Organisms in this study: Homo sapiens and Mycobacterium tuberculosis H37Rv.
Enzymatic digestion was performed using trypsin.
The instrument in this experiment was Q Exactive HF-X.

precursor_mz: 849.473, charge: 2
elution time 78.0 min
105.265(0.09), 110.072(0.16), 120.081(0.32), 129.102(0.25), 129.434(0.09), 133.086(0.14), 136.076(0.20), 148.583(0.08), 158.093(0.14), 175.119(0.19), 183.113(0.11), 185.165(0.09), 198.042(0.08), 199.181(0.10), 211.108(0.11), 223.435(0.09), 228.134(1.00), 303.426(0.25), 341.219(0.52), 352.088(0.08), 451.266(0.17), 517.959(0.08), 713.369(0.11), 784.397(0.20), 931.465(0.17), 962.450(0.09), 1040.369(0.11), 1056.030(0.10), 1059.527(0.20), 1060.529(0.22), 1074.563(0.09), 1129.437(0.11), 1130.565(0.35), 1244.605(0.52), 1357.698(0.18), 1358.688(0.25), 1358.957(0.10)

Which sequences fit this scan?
{"LNILNAKFAFN[+0.9840]LYR": "98%"}

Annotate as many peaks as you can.
m/z 228.13: b(2)
m/z 341.22: b(3)
m/z 120.08: immonium F
m/z 784.40: y(6)
m/z 136.08: immonium Y
m/z 175.12: y(1)
m/z 931.47: y(7)
m/z 451.27: y(3)
m/z 158.09: y(1)-NH3
m/z 713.37: y(5)
m/z 211.11: b(2)-NH3

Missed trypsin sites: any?
n = 1; after K7.